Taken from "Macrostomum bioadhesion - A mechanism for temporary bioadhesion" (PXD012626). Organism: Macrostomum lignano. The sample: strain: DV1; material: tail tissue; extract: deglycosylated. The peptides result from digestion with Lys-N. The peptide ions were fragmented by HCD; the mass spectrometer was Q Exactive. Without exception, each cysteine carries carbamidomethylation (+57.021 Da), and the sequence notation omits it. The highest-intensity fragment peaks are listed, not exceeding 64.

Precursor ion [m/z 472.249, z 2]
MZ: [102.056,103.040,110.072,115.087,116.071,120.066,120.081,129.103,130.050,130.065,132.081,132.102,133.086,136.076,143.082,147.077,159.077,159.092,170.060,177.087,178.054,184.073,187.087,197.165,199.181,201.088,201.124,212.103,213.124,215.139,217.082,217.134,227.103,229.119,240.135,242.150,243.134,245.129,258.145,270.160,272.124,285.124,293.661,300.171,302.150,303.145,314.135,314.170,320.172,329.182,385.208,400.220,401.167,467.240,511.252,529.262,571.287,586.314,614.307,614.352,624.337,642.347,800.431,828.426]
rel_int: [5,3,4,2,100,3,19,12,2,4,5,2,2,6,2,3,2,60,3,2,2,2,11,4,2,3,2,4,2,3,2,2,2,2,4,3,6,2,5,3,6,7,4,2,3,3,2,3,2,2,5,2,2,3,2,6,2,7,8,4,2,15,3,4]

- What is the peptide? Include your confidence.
  1. KEAAELWP	99%

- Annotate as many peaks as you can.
  116.071: y1
159.092: imm W
642.347: b6
529.262: b5
272.124: int. EAA
243.134: int. EL
102.056: imm E
258.145: b2
385.208: int. AAEL
614.352: a6
828.426: b7
240.135: b2-H2O
201.088: int. EA
800.431: a7
302.150: y2
215.139: int. EL-CO
314.170: int. AEL
624.337: b6-H2O
143.082: int. AA
115.087: int. AA-CO
300.171: int. LW
329.182: b3
401.167: int. EAAE
511.252: b5-H2O
400.220: b4

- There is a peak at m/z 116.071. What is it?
  It is y1 at m/z 116.071: the last residue (P), charge 1+.

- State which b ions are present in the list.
  b2, b3, b4, b5, b6 and b7.

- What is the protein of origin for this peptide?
  Large ribosomal subunit protein uL14 (BOX15_Mlig022461g1, A0A267EQJ2), residues 121 to 128 (other genes whose proteins hold it: 1).

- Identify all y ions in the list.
  y1 and y2.